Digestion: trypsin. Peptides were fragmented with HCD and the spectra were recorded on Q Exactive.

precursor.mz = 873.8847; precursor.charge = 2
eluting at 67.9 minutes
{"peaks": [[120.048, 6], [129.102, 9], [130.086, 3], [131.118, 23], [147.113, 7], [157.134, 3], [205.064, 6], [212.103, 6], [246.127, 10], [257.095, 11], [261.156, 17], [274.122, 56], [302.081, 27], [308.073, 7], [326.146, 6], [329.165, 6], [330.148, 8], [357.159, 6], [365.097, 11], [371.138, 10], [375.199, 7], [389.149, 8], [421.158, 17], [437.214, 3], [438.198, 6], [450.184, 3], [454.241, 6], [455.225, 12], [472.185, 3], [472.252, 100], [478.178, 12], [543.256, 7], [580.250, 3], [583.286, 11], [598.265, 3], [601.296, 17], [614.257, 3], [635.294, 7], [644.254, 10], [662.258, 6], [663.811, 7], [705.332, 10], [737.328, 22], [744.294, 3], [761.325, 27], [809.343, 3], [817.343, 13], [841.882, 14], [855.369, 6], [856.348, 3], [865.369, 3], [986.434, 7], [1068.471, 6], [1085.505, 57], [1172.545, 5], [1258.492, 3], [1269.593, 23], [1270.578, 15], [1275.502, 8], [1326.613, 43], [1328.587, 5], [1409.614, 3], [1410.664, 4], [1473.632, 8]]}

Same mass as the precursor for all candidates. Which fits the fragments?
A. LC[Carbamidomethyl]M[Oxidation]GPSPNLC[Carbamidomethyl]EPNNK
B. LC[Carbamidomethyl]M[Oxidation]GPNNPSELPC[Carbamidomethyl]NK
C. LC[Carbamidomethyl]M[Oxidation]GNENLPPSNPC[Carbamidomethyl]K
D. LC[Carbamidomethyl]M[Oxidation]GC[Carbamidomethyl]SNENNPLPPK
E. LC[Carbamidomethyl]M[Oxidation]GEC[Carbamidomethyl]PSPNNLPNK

The answer is A. Matched b and y ions by option: 21 for A, 13 for B, 11 for C, 11 for D and 12 for E.

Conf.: 99%
Labelled peaks: 129.102: y1-H2O, 130.086: y1-NH3, 147.113: y1, 205.064: int M[Oxidation]G, 212.103: int PN, 246.127: a2, 261.156: y2, 274.122: b2, 308.073: int C[Carbamidomethyl]M[Oxidation], 326.146: int PNN, 357.159: b3-CH4SO, 365.097: int C[Carbamidomethyl]M[Oxidation]G, 375.199: y3, 389.149: int M[Oxidation]GPS, 421.158: b3, 450.184: a4, 454.241: y4-H2O, 455.225: y4-NH3, 472.252: y4, 478.178: b4, 543.256: y9++, 583.286: y5-H2O, 598.265: b6-CH4SO, 601.296: y5, 614.257: int PNLC[Carbamidomethyl]E, 635.294: y11++, 644.254: b6-H2O, 662.258: b6, 663.811: y12++, 705.332: y13-CH4SO++, 737.328: y13++, 744.294: y6-NH3, 761.325: y6, 817.343: y14++, 841.882: precursor-CH4SO++, 865.369: precursor-NH3++, 986.434: b9, 1068.471: y9-NH3, 1085.505: y9, 1172.545: y10, 1258.492: b11-NH3, 1269.593: y11, 1326.613: y12, 1473.632: y13